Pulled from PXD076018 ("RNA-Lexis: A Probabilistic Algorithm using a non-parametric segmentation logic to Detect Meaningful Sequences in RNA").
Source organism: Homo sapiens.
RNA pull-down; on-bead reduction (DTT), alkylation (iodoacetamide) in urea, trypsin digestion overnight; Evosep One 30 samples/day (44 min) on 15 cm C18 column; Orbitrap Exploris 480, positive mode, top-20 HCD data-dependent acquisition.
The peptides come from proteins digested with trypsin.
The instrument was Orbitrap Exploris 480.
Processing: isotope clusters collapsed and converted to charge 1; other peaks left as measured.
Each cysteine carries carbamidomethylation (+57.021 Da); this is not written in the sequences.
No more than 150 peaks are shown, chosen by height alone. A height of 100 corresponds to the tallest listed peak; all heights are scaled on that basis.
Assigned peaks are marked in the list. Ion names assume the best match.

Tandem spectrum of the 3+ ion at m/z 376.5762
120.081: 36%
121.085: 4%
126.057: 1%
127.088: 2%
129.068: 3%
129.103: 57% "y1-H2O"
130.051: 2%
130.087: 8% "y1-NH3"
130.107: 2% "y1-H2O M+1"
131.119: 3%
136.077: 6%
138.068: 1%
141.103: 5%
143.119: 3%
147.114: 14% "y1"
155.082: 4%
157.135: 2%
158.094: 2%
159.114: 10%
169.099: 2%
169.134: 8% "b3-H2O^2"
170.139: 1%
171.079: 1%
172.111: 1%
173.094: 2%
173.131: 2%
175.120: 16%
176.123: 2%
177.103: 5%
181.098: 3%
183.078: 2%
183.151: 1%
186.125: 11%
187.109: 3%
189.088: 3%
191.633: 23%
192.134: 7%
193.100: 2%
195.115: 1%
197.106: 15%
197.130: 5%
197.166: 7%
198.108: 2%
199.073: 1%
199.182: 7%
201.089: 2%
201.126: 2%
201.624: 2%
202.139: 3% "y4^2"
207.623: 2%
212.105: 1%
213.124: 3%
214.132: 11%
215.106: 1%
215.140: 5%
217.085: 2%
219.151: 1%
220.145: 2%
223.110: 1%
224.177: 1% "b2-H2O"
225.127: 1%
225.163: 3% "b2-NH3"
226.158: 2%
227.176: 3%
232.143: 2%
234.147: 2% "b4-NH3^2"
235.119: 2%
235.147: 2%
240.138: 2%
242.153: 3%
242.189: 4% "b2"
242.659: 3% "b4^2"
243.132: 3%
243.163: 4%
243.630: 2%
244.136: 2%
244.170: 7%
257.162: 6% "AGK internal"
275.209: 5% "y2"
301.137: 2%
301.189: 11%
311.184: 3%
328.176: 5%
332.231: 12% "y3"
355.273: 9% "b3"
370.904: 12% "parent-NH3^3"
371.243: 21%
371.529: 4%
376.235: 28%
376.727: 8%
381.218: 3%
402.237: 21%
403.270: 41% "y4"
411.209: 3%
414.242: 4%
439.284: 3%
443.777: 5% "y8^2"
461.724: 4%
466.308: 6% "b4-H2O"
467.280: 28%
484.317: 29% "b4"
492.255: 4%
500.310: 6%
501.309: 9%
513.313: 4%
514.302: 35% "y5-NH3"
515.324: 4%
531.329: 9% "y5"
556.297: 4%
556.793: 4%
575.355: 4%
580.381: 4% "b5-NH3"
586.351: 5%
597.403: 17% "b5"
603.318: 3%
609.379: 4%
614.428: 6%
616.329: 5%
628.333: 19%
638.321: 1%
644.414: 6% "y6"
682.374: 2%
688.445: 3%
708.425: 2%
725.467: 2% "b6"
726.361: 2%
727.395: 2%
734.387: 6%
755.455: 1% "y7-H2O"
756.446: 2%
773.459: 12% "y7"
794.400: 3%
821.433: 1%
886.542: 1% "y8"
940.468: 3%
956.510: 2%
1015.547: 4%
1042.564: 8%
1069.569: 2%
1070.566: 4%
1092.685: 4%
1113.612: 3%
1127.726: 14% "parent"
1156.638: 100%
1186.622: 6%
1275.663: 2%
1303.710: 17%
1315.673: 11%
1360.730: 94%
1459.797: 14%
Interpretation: KLIELQAGKK
Reliability: almost certain
Elemental formula: C51H94N14O14 | Calculated mass: 1126.7074 Da | Intensity explained: 29% | Cleavages seen: 8 of 9 | Observed mass: 1126.707 Da